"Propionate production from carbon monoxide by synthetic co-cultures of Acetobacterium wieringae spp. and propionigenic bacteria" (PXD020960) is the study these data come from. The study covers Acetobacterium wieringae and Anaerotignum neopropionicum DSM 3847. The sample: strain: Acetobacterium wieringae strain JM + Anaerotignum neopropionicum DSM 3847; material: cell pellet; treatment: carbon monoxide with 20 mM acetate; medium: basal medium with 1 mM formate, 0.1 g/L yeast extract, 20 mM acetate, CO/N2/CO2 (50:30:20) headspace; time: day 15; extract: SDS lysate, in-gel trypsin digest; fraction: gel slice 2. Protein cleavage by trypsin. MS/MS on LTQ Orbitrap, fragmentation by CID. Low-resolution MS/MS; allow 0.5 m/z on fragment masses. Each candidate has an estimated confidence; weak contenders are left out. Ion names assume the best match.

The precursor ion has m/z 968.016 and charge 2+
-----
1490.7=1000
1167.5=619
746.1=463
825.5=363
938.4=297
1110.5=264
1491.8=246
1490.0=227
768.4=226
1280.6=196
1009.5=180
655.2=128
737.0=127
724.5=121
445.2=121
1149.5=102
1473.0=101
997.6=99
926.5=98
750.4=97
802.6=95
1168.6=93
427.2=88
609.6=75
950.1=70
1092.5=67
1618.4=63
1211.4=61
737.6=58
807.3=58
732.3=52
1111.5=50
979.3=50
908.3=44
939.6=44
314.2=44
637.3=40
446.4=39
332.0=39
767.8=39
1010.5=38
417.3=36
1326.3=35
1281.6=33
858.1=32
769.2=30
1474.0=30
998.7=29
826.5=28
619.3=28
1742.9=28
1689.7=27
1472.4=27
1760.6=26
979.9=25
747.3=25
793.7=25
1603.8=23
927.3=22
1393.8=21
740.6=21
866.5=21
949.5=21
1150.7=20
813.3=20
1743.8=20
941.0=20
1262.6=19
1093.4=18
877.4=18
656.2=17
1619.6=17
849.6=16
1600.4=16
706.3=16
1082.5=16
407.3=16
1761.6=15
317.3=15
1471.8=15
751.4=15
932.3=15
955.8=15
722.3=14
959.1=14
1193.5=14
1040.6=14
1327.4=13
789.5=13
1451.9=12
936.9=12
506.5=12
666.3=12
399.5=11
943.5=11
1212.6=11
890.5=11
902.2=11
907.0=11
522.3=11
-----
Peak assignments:
* 314.2 = b3-H2O
* 332.0 = b3
* 417.3 = a4
* 427.2 = b4-H2O
* 445.2 = b4
* 446.4 = b4 isotope
* 637.3 = b6-H2O
* 655.2 = b6
* 656.2 = b6 isotope
* 737.0 = y14-H2O++
* 740.6 = a7
* 746.1 = y14++
* 750.4 = b7-H2O
* 751.4 = b7-H2O isotope
* 768.4 = b7
* 802.6 = y15++
* 825.5 = b8
* 826.5 = b8 isotope
* 926.5 = b9
* 927.3 = b9 isotope
* 938.4 = y8
* 939.6 = y8 isotope
* 997.6 = b10
* 998.7 = b10 isotope
* 1009.5 = y9
* 1010.5 = y9 isotope
* 1110.5 = y10
* 1111.5 = y10 isotope
* 1149.5 = y11-H2O
* 1150.7 = y11-H2O isotope
* 1167.5 = y11
* 1168.6 = y11 isotope
* 1280.6 = y12
* 1281.6 = y12 isotope
* 1393.8 = y13
* 1490.0 = b14
* 1490.7 = y14
* 1491.8 = y14 isotope
* 1603.8 = y15
* 1689.7 = b16
* 1742.9 = b17-H2O
* 1743.8 = b17-H2O isotope
Putative peptide: TTEIPILGTAITDYEAAR
Reliability: probable
Modified residues: none | Molecular formula: C85H139N21O30 | Monoisotopic mass: 1933.9997 Da | Bond coverage: 10 of 17 | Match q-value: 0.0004 | Neutral mass: 1934.017 Da | Residues the ladder does not order: T1-E3, I11-Y14, E15-A16, A17-R18